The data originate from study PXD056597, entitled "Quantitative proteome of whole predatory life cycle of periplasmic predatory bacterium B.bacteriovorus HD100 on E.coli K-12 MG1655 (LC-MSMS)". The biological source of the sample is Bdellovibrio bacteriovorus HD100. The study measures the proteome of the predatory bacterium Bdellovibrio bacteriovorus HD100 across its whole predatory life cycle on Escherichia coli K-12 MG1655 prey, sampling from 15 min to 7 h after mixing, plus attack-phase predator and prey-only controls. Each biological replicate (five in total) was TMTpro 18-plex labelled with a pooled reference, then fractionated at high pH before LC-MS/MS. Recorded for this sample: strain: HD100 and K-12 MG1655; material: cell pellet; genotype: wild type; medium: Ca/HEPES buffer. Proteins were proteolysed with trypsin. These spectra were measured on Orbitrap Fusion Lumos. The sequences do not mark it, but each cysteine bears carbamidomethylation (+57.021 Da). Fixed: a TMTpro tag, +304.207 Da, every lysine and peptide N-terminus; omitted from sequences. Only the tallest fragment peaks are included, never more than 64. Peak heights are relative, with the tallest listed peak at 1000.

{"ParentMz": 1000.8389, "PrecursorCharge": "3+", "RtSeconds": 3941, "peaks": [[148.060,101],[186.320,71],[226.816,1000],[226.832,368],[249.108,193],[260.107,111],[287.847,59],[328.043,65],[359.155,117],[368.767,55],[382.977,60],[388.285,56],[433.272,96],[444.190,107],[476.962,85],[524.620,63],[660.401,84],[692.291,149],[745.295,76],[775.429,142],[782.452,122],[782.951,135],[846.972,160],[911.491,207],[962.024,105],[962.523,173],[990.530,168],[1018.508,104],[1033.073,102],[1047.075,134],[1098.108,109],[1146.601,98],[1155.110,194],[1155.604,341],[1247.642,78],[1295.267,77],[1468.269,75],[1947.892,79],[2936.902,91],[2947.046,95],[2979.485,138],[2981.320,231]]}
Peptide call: QQVDQDLKEETGITDPSMQTE
Conf.: 99%
Next best: none close
Mods: only the fixed ones
Elemental formula: C113[13C]14H208N28[15N]4O48S
Theoretical neutral mass: 2999.4891 Da
Precursor mass error: +1.9 ppm
Intensity explained: 48%
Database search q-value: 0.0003
Protein: Chemotaxis MotB protein (motB, Q6MIB2)
Position in protein: 298-318
Protein's organism: Bdellovibrio bacteriovorus
Neutral mass: 2999.495 Da
Stretches of unproven order: Q2-V3, Q5-D6, L7-K8, T14-D15, P16-Q19
Explained peaks:
| m/z | ion |
|---|---|
| 1155.604 | b15++ isotope |
| 911.491 | b10++ |
| 1155.110 | b15++ |
| 249.108 | y2 |
| 962.523 | b11++ isotope |
| 990.530 | b12++ |
| 846.972 | b9++ |
| 692.291 | y6 |
| 775.429 | b4 |
| 782.951 | b8++ isotope |
| 1047.075 | b13++ |
| 782.452 | b8++ |
| 359.155 | y3-H2O |
| 444.190 | int. PSMQ |
| 962.024 | b11++ |
| 1018.508 | b6 |
| 148.060 | y1 |
| 1146.601 | b15-NH3++ |
| 433.272 | b1 |
| 660.401 | b3 |